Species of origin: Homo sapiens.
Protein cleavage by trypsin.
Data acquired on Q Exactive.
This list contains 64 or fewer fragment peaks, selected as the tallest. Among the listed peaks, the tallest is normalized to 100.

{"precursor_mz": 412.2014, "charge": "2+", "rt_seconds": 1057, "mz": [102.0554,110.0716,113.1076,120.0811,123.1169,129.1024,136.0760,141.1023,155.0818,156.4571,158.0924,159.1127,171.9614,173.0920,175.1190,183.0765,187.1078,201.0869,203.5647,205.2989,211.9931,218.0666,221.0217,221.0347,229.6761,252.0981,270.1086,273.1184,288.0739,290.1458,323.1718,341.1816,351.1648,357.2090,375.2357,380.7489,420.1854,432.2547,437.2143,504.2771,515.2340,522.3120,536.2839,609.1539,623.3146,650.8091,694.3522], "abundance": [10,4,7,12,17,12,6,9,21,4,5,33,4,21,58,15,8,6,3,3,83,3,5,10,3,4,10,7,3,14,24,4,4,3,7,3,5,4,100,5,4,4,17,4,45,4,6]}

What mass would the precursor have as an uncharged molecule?
First m/z − 1.00728, then × 2: 822.388 Da.

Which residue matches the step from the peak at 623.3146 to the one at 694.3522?
Subtraction gives 71.0376, which matches the residue mass of alanine (A) (71.0371).

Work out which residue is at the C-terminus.
Residue: arginine (R).

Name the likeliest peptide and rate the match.
EASVFDR, 0.99

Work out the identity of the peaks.
102.06,a1
120.08,imm. F
158.09,y1-NH3
159.11,internal SV-CO
173.09,a2
175.12,y1
183.08,b2-H2O
187.11,internal SV
201.09,b2
270.11,b3-H2O
273.12,y2-NH3
290.15,y2
420.19,y3-NH3
437.21,y3
536.28,y4
623.31,y5
694.35,y6

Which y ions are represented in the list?
y1, y2, y3, y4, y5 and y6.